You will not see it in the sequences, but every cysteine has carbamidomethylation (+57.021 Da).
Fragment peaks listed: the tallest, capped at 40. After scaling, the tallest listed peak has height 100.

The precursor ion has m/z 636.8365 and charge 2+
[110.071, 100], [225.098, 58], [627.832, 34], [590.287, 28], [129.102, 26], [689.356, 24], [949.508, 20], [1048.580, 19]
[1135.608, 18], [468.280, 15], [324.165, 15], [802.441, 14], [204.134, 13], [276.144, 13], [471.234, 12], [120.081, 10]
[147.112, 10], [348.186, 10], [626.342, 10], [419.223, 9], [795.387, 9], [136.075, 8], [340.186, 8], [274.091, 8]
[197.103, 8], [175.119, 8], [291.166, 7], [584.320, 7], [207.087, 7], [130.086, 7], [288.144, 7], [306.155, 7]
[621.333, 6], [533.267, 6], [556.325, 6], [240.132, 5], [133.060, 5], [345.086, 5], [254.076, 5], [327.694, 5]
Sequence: HSVFIVGNAGSGK
Estimated probability: 0.99
Modified residues: none | Backbone bonds with an ion: 12 of 12 | Protein match: Dynein axonemal heavy chain 17 (DNAH17, Q9UFH2) | Order taken from the database: none
Fragment assignments: y1+ 147.112 | y2+ 204.134 | y3+ 291.166 | y4+ 348.186 | y5+ 419.223 | y6+ 533.267 | y7+ 590.287 | y8+ 689.356 | y9+ 802.441 | y10+ 949.508 | y11+ 1048.580 | y12+ 1135.608 | b2+ 225.098 | b3+ 324.165 | b4+ 471.234 | b5+ 584.320 | y1-H2O+ 129.102 | y1-NH3+ 130.086 | b2-H2O+ 207.087 | b3-H2O+ 306.155 | a2+ 197.103 | a5+ 556.325 | precursor-H2O++ 627.832 | H immonium 110.071 | F immonium 120.081

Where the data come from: This sample is of Homo sapiens origin. Sample details: material: ejaculated spermatozoa. Cleavage enzyme: trypsin. Fragmentation mode: HCD.